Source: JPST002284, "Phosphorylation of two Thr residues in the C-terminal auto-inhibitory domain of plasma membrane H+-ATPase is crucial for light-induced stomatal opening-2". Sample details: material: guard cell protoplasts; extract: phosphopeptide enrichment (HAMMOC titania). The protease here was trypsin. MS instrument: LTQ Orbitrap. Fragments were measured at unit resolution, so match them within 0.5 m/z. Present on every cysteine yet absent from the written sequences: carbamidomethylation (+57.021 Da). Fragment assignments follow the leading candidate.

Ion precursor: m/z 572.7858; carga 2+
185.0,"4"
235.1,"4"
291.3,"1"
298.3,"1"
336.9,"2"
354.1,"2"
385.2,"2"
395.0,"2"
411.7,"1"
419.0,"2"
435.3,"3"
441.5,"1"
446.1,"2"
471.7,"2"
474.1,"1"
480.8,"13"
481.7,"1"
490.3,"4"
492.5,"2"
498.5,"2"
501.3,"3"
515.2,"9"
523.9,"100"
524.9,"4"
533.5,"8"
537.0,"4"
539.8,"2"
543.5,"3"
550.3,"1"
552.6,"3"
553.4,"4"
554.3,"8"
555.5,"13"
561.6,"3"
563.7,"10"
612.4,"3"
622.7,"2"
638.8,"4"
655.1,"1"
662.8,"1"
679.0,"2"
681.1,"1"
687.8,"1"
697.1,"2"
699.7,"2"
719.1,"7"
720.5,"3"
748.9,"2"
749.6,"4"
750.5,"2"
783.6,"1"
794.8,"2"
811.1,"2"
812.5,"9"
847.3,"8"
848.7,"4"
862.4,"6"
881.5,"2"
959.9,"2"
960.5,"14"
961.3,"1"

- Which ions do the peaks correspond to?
  - y4, 533.5
- y7, 847.3
- y8, 960.5
- y8²⁺, 480.8
- b2, 185.0
- b5, 555.5
- b6, 612.4
- b8, 812.5
- y2-H3PO4, 235.1
- y4-H3PO4, 435.3
- y4-H2O, 515.2
- y7-H3PO4, 749.6
- y8-H3PO4, 862.4
- b9-H3PO4, 881.5
- precursor-H3PO4²⁺, 523.9
- precursor-H2O²⁺, 563.7
- y8 isotope, 961.3

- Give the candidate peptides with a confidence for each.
  ALLKEGSLS(ph)F, probability 95%

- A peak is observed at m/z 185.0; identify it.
  Peak at m/z 185.0, assigned b2: the first 2 residues (AL), charge 1+.

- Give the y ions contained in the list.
  y4, y7 and y8.

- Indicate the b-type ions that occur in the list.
  b2, b5, b6 and b8.

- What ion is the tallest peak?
  The peak at m/z 523.9 is assigned to precursor-H3PO4²⁺, which represents the whole peptide after loss of phosphoric acid.